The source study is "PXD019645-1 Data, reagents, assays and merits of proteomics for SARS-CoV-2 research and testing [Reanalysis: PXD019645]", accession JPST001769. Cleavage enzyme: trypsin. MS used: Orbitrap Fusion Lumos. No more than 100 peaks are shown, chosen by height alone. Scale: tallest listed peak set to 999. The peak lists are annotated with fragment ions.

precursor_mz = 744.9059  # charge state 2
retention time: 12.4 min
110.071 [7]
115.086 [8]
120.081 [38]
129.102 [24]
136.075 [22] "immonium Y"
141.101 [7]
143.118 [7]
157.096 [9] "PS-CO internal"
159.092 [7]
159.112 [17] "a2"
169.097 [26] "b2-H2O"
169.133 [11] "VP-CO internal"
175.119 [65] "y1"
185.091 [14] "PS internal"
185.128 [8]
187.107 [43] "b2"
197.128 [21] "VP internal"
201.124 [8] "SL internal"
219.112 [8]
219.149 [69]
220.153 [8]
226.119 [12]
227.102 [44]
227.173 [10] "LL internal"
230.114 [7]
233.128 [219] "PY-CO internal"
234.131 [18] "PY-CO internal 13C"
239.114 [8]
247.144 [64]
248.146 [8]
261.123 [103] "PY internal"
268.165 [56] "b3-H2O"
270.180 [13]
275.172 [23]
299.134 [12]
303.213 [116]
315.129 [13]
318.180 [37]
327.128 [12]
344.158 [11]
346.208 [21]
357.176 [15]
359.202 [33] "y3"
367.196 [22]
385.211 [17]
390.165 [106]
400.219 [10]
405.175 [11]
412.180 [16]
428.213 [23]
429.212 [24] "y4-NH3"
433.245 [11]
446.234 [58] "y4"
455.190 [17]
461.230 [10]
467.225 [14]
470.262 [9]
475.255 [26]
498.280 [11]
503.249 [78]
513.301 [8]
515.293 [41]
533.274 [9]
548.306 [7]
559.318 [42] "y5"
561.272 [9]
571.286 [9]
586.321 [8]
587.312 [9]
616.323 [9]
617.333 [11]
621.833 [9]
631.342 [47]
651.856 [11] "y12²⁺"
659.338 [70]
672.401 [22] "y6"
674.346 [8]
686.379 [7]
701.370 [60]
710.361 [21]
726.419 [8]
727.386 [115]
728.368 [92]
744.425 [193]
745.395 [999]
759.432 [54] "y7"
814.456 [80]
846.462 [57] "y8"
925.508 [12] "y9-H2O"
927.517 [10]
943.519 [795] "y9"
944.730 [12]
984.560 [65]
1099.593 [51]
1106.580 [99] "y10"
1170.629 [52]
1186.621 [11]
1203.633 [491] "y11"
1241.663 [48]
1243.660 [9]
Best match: VSVPYPSSLLSPSR
ID confidence: very high, 99%
Other contenders: nothing close
Modified residues: none
Calculated monoisotopic mass: 1487.7984 Da
Error: -0.8 ppm
Share of listed intensity explained: 43%
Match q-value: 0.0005
Neutral mass: 1487.797 Da
Order not shown by the fragments: V1-S2, P12-S13